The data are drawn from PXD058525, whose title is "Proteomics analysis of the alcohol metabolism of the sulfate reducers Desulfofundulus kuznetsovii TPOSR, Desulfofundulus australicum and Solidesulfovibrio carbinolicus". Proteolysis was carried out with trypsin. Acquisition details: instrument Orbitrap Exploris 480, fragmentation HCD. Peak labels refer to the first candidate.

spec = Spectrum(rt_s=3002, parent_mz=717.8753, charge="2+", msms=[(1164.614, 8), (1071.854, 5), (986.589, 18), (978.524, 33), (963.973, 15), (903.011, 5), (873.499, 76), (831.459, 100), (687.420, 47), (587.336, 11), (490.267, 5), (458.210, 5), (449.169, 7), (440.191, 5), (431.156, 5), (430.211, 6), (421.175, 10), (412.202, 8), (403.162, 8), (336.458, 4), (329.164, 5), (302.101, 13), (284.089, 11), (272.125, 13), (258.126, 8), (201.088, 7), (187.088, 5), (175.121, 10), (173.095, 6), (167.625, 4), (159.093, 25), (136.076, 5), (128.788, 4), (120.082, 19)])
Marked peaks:
  175.121 y1
  687.420 y7
  873.499 y8
  986.589 y9
  302.101 b3
  449.169 b4
  284.089 b3-H2O
  431.156 b4-H2O
  421.175 a4
  120.082 immonium F
  159.093 immonium W
Candidates, best first:
#1 EGDFIWGALSALR (confidence 0.90)
Modifications: none; Elemental formula: C66H99N17O19; Explained intensity: 47%; Bonds covered: 5 of 12; Measured neutral mass: 1433.736 Da; Order taken from the database: E1-D3, G7-L12